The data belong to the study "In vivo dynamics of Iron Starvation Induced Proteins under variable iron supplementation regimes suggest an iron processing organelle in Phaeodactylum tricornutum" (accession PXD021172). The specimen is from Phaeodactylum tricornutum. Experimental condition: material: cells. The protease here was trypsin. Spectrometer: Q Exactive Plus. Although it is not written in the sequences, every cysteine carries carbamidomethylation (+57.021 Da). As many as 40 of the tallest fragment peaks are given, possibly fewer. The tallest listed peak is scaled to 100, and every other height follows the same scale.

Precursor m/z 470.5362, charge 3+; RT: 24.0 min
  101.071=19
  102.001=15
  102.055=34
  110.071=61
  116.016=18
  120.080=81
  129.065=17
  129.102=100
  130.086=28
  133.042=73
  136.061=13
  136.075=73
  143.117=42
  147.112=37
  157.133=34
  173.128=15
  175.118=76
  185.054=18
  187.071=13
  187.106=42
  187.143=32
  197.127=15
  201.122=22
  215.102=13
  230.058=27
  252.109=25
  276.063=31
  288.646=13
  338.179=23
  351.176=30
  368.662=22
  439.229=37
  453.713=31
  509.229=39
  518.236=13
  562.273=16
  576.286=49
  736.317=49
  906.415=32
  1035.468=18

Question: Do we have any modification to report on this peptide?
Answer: The answer is no.

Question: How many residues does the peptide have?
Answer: It has 11 residues.

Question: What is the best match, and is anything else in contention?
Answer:
#1 CDVEGLCHTYR: 0.99

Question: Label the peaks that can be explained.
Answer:
102.055	immonium E
110.071	immonium H
133.042	a1
136.075	immonium Y
175.118	y1
187.071	int EG
187.106	int DV-28
215.102	int DV
276.063	b2
288.646	y4^2
338.179	y2
368.662	y5^2
439.229	y3
453.713	y7^2
509.229	y8-18^2
518.236	y8^2
576.286	y4
736.317	y5
906.415	y7
1035.468	y8

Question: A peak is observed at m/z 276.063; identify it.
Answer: Assignment for m/z 276.063: b2, i.e. the first 2 residues (CD), charge 1+.